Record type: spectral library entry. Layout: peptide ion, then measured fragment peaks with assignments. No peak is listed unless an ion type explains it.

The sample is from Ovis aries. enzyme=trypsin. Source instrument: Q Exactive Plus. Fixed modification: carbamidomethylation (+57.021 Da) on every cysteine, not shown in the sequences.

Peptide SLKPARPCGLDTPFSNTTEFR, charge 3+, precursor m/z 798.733
173.128 34 a_2
175.119 15 y_1
201.123 9 b_2
229.118 10 LD internal
322.187 18 y_2
549.765 12 y_9(2+)
767.367 14 y_6
854.399 40 y_7
1001.467 24 y_8
1024.488 10 y_18-H2O(2+)
1033.492 100 y_18(2+)
1097.538 18 y_19(2+)
1098.525 57 y_9
1195.628 15 b_11
1199.570 25 y_10
1278.662 9 b_12-H2O
1296.664 9 b_12
1741.783 8 y_15
Confidence in the match: 0.99

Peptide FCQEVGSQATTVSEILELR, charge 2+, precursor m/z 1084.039
175.119 23 y_1
258.108 17 QE internal
288.203 18 y_2
289.096 11 CQ internal
308.104 21 b_2
357.177 11 QEV internal
417.245 7 y_3
418.137 12 CQE internal
436.165 10 b_3
530.330 11 y_4
565.205 18 b_4
643.412 10 y_5
859.489 24 y_7
958.550 9 y_8
1059.611 16 y_9
1160.651 28 y_10
1231.693 32 y_11
1359.748 18 y_12
1446.781 21 y_13
1485.785 9 y_14-H2O
1503.802 100 y_14
1602.876 35 y_15
1731.905 12 y_16
Confidence in the match: 0.99

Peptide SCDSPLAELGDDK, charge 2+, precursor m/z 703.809
129.102 96 y_1-H2O
133.043 100 imm. C(cam)
147.113 53 y_1
248.069 64 b_2
262.138 37 y_2
363.096 37 b_3
434.189 54 y_4
547.272 64 y_5
747.352 56 y_7
957.491 76 y_9
1159.551 35 y_11
Confidence in the match: 0.99